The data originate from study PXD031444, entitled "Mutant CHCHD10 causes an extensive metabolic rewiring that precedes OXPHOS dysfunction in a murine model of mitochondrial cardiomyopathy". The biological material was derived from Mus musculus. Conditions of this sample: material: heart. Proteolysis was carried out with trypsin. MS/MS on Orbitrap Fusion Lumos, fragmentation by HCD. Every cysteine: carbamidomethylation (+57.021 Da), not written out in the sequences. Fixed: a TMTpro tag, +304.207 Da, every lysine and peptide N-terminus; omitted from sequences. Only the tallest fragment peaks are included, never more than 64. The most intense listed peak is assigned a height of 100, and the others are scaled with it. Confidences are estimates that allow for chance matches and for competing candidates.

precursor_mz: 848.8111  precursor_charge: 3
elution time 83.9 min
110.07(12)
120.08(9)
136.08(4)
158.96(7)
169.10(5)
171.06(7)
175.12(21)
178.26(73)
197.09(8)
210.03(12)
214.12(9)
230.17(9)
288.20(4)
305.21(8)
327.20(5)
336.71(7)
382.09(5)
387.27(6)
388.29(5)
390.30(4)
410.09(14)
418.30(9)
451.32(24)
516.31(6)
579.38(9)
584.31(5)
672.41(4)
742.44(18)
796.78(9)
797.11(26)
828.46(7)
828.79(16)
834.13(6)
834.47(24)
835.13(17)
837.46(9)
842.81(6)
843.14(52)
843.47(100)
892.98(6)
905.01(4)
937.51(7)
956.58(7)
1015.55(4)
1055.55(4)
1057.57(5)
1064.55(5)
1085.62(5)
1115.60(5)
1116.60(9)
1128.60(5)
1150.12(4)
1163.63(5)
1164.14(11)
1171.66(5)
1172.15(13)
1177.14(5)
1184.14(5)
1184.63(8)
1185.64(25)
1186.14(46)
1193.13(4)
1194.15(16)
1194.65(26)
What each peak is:
- 175.12: y1 +R
- 387.27: y3 +IV
- 516.31: y4 +E
- 672.41: y5 +R
- 336.71: y5++
- 418.30: b1 +I
- 1057.57: y9-NH3
- 1055.55: y18-NH3++
- 956.58: b6-H2O
- 828.46: b12-NH3++
- 1177.14: b18-NH3++
- 390.30: a1
- 842.81: prec-H2O+++
- 843.14: prec-NH3+++
- 120.08: imm. F
- 136.08: imm. Y
- 305.21: cleaved tag
- 843.47: prec-NH3+++ 13C
Putative peptide: ILTERGYSFVTTAEREIVR (prob. 90%)
Modified residues: only the fixed ones
Theoretical neutral mass: 2543.4032 Da
Precursor error: +3.2 ppm
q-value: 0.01
Residues the ladder does not order: L2-E14, I17-V18